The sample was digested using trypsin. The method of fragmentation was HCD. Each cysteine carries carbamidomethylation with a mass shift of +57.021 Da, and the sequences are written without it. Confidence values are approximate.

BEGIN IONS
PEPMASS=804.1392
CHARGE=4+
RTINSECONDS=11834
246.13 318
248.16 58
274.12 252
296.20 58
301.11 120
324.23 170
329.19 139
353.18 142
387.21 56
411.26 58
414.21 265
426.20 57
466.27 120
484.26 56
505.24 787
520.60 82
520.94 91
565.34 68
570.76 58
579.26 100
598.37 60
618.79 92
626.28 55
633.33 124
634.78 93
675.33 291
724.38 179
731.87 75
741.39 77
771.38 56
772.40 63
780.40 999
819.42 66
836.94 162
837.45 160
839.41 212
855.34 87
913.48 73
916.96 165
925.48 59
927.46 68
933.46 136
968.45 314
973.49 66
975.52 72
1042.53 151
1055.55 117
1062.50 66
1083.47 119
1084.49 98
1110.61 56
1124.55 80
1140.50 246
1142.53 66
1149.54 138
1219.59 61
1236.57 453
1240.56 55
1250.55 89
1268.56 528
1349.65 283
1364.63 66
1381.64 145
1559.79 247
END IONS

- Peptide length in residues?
  27 residues in total.

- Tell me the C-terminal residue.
  Lysine, symbol K.

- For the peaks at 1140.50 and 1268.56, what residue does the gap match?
  Gap 128.06: glutamine (Q), residue mass 128.06.

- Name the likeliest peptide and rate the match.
  IYHPNVDEN[Deamidated]GQICLPIISSENWKPCTK
Estimated probability: 0.99
Not ruled out: nothing close

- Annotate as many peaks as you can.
  248.16 y2, 505.24 y4, 819.42 y6, 933.46 y7, 1062.50 y8, 1149.54 y9, 1236.57 y10, 618.79 y10^2+, 1349.65 y11, 675.33 y11^2+, 731.87 y12^2+, 1559.79 y13, 780.40 y13^2+, 520.60 y13^3+, 836.94 y14^2+, 916.96 y15^2+, 973.49 y16^2+, 414.21 b3, 724.38 b6, 839.41 b7, 968.45 b8, 1083.47 b9, 1140.50 b10, 570.76 b10^2+, 1268.56 b11, 634.78 b11^2+, 1381.64 b12, 1250.55 b11-H2O, 1240.56 a11, 246.13 int IC-CO, 274.12 int IC, 301.11 int N[Deamidated]GQ, 324.23 int LPI, 387.21 int ICL, 411.26 int PIIS, 426.20 int PNVD, 484.26 int ICLP, 520.94 y13^3+ isotope

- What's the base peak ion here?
  What appears at m/z 780.40 is y13^2+, namely the last 13 residues (PIISSENWKPCTK), charge 2+.

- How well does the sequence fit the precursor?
  With a calculated m/z of 804.1390, the error comes to +0.2 ppm.

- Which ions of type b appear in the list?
  b3, b6, b7, b8, b9, b10, b11 and b12.